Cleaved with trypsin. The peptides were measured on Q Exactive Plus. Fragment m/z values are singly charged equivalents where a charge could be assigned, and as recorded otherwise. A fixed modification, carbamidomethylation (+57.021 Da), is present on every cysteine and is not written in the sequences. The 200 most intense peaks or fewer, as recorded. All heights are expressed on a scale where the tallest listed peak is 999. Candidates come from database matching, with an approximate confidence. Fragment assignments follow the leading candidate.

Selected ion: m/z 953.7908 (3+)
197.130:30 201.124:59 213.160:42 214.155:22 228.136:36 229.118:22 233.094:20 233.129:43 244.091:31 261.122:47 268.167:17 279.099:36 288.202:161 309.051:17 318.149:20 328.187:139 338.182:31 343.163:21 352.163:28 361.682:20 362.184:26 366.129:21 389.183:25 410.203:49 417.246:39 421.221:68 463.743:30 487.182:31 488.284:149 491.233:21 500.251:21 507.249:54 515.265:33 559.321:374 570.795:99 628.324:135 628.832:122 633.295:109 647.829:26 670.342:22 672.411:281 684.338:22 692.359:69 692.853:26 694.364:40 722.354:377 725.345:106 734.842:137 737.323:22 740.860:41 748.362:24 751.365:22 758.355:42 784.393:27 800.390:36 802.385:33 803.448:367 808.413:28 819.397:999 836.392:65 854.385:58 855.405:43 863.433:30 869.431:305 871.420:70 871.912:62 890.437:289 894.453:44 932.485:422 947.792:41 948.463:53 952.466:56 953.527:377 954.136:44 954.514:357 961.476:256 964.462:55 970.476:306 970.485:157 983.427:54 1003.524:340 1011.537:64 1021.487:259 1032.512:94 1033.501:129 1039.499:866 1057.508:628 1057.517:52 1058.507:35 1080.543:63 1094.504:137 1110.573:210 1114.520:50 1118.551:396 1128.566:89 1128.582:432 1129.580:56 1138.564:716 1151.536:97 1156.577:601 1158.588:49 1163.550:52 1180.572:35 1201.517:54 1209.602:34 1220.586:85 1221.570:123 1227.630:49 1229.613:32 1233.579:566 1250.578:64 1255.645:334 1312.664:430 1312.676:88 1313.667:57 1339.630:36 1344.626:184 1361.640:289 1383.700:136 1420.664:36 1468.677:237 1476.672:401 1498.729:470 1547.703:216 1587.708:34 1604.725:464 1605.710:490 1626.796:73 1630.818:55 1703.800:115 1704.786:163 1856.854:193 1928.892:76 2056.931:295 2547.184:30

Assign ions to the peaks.
y2 +LR at 288.202; y3 +E at 417.246; y4 +A at 488.284; y5 +A at 559.321; y6 +L at 672.411; y7 +M at 803.448; y8 +E at 932.485; y9 +A at 1003.524; y10 +D at 1118.551; y11 +D at 1233.579; y12 +Q at 1361.640; y13 +D at 1476.672; y14 +A at 1547.703; y15 +G at 1604.725; y16 +V at 1703.800; b6 at 722.354; b6++ at 361.682; b7 +F at 869.431; b8 +T at 970.476; b9 +S at 1057.508; b10 +V at 1156.577; b11 +V at 1255.645; b11++ at 628.324; b12 +G at 1312.664; b13 +A at 1383.700; b13++ at 692.359; b14 +D at 1498.729; b15 +Q at 1626.796; b16++ +D at 871.420; b17 +D at 1856.854; b18++ +A at 964.462; b19 +E at 2056.931; b20++ +M at 1094.504; y6-NH3++ at 328.187; y12-NH3 at 1344.626; y15-NH3 at 1587.708; b9-H2O at 1039.499; b10-H2O at 1138.564; b12-H2O++ at 647.829; b14-H2O++ at 740.860; a6 at 694.364; a10 at 1128.582; p-H2O+++ at 947.792; int LD-CO at 201.124; int VGA at 228.136; int LD at 229.118; int VGAD at 343.163; b9 iso1 at 1058.507; a10 iso1 at 1129.580; b12 iso1 at 1313.667

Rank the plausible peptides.
ALDREHFTSVVGADQDDAEMLAAELR
Assignment confidence: 99%

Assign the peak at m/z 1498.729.
Ion: b14. m/z: 1498.729. Corresponds to the first 14 residues (ALDREHFTSVVGAD), charge 1+.

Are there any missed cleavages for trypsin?
1 skipped, after R4.

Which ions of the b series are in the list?
b6, b7, b8, b9, b10, b11, b12, b13, b14, b15, b16, b17, b18, b19 and b20.